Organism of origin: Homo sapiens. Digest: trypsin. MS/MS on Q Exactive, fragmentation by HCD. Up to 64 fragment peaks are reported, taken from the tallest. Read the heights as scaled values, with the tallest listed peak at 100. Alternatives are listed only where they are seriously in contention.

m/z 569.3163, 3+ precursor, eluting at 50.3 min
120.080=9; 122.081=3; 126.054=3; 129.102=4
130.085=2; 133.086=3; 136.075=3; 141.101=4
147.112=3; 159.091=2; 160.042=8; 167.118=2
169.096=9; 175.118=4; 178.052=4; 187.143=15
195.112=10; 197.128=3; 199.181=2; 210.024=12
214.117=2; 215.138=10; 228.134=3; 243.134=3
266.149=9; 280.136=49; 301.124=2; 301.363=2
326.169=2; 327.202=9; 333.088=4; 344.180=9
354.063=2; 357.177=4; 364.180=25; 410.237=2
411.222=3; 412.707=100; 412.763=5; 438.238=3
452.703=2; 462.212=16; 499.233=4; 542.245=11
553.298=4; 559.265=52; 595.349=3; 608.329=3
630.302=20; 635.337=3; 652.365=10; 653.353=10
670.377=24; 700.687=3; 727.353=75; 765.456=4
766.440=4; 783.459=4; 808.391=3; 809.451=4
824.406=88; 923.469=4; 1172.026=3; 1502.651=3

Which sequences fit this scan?
  TLELNVLVPPAPPSCR	99%

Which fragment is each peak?
141.101: internal PA-CO | 167.118: internal PP-CO | 169.096: internal PA | 175.118: y1+ | 187.143: a2+ | 195.112: internal PP | 197.128: b2-H2O+ | 214.117: internal NV | 215.138: b2+ | 228.134: internal LN | 243.134: internal LE | 266.149: internal PPA | 280.136: y5++ | 326.169: b3-H2O+ | 327.202: internal LNV | 344.180: b3+ | 357.177: internal ELN | 364.180: y7++ | 412.707: y8++ | 462.212: y4+ | 553.298: b5-H2O+ | 559.265: y5+ | 630.302: y6+ | 652.365: b6-H2O+ | 653.353: b6-NH3+ | 670.377: b6+ | 727.353: y7+ | 765.456: b7-H2O+ | 766.440: b7-NH3+ | 783.459: b7+ | 824.406: y8+ | 923.469: y9+

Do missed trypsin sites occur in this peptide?
Missed sites: 0.

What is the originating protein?
Endothelial cell-selective adhesion molecule (ESAM, Q96AP7), residues 144 to 159.

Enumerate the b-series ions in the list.
b2, b3, b6 and b7.